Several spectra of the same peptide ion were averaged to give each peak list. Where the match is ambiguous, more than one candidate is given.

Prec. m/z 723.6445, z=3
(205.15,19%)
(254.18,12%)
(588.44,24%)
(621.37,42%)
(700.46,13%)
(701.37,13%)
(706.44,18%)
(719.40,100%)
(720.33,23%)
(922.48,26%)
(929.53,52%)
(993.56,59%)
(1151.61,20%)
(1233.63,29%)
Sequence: HAEYFADSPSAGM(ox)APSTREE
How sure: 0.90
Elemental formula: C91H133N25O35S; Theoretical neutral mass: 2167.9117 Da; Matched intensity: 64%
Explained peaks:
(205.15,19%) = ?
(254.18,12%) = ?
(588.44,24%) = ?
(621.37,42%) = y5
(700.46,13%) = y6-H2O
(701.37,13%) = ?
(706.44,18%) = ?
(719.40,100%) = b6
(720.33,23%) = b6 13C
(922.48,26%) = ?
(929.53,52%) = ?
(993.56,59%) = y9
(1151.61,20%) = y11
(1233.63,29%) = b12

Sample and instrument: This sample is of Zea mays origin. Frag. method: HCD. Low-resolution MS/MS; allow 0.5 m/z on fragment masses.